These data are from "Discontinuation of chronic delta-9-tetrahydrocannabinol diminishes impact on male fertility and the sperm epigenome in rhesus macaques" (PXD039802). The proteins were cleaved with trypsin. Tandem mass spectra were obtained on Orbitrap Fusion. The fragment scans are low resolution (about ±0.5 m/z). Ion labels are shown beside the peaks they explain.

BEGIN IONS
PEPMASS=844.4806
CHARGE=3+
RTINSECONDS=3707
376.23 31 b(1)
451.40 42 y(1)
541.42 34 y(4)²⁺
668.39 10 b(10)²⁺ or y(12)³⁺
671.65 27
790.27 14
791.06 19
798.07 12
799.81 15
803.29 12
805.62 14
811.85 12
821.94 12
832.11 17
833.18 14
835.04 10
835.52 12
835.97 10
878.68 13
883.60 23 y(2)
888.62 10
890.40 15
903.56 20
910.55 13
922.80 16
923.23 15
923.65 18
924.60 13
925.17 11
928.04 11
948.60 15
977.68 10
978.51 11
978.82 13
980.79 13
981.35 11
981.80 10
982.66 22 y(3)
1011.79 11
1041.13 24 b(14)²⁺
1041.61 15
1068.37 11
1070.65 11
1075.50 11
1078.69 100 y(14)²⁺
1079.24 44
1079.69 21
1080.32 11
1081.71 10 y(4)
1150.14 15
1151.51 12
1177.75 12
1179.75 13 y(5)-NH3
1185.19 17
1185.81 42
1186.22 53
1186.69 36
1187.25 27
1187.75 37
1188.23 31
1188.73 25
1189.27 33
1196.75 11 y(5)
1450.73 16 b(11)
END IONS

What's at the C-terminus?
Lysine, written K.

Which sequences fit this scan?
{"[TMTpro]-APGAEDYAQQDVVK[TMTpro]K[TMTpro]": "confident"}

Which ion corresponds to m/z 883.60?
Peak m/z 883.60 -> y(2): the last 2 residues (KK), charge 1+.

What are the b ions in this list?
b1, b11 and b14.

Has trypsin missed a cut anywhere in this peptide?
1, namely after K14.

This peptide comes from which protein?
2',3'-cyclic-nucleotide 3'-phosphodiesterase (CNP, A0A5K1UN37), residues 340 to 354 (not unique: other genes encoding it, 1).